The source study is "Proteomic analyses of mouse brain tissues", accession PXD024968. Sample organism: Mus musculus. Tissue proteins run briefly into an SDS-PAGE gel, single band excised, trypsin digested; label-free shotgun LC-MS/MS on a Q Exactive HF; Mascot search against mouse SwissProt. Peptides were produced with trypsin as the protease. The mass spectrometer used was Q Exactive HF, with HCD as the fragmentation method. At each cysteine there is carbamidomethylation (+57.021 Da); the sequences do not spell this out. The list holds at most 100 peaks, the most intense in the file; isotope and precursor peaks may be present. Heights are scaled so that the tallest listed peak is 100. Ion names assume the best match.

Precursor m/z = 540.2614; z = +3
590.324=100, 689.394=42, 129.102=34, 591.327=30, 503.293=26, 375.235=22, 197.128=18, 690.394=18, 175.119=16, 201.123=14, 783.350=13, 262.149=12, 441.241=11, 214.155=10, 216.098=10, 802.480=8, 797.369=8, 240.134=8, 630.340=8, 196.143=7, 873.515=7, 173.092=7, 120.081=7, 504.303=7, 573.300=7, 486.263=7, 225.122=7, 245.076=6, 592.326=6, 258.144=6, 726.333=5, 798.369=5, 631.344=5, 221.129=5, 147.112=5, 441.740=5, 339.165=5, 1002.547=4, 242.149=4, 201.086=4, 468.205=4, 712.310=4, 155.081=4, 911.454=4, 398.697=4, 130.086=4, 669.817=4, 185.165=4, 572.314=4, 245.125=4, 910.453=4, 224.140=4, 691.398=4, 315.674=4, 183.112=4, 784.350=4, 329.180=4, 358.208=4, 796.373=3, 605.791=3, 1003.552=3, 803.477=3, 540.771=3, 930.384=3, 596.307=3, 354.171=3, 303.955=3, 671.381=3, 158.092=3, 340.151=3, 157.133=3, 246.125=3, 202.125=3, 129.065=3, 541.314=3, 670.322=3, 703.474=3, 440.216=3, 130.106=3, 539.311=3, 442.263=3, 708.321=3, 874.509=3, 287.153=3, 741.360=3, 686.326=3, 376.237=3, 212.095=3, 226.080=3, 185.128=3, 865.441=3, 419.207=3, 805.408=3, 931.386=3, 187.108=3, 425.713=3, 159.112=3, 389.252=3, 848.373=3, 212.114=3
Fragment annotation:
m/z 158.092: y_1-NH3
m/z 159.112: int(VS-CO)
m/z 175.119: y_1
m/z 183.112: int(LS-H2O)
m/z 187.108: int(VS)
m/z 197.128: a_2
m/z 201.123: int(LS)
m/z 202.125: int(LS) isotope
m/z 214.155: int(QL-CO)
m/z 216.098: int(SQ)
m/z 225.122: b_2
m/z 240.134: int(EK-H2O)
m/z 242.149: int(QL)
m/z 245.076: int(DE)
m/z 245.125: y_2-NH3
m/z 258.144: int(EK)
m/z 262.149: y_2
m/z 287.153: y_5-NH3++
m/z 329.180: int(SQL)
m/z 340.151: b_3
m/z 358.208: y_3-NH3
m/z 375.235: y_3
m/z 376.237: y_3 isotope
m/z 486.263: y_4-NH3
m/z 503.293: y_4
m/z 572.314: y_5-H2O
m/z 573.300: y_5-NH3
m/z 590.324: y_5
m/z 591.327: y_5 isotope
m/z 592.326: y_5 2nd isotope
m/z 671.381: y_6-H2O
m/z 689.394: y_6
m/z 690.394: y_6 isotope
m/z 691.398: y_6 2nd isotope
m/z 712.310: b_6
m/z 783.350: b_7
m/z 784.350: b_7 isotope
m/z 930.384: b_8
m/z 931.386: b_8 isotope
Ranking: {"[-17.0265]-QLDEKDAM[+15.9949]VSQLSR": 0.99}
Mods: cyclisation to pyroglutamate on the N-terminus and oxidation on M8
Elemental formula: C66H111N19O26S
Monoisotopic mass: 1617.7668 Da
Error: -2.8 ppm
Matched intensity: 61%
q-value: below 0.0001
Protein: Myosin-4 (Myh4, Q5SX39)
Residues: 1294-1307
Precursor neutral mass: 1617.762 Da